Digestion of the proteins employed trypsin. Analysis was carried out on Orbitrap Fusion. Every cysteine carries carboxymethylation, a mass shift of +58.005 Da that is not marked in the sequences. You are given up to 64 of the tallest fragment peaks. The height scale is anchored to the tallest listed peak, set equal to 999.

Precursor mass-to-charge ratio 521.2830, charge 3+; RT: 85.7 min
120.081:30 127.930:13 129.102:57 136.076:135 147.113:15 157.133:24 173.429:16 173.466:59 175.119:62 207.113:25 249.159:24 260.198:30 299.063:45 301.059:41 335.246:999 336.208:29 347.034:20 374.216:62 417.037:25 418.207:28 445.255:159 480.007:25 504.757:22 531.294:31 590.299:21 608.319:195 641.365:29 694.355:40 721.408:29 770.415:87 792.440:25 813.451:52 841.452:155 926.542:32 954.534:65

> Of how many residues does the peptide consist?
Residue count: 13.

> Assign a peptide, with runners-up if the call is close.
LRLEEEALYAAQR
ID confidence: secure

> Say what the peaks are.
136.08 -> imm Y; 175.12 -> y1; 374.22 -> y3; 445.26 -> y4; 590.30 -> y10^2; 608.32 -> y5; 641.37 -> b5; 694.36 -> b12^2; 721.41 -> y6; 770.42 -> b6; 792.44 -> y7; 813.45 -> a7; 841.45 -> b7; 926.54 -> a8; 954.53 -> b8

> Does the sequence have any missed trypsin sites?
Cleavage did not occur after R2; the total is 1.

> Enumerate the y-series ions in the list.
y1, y3, y4, y5, y6, y7 and y10.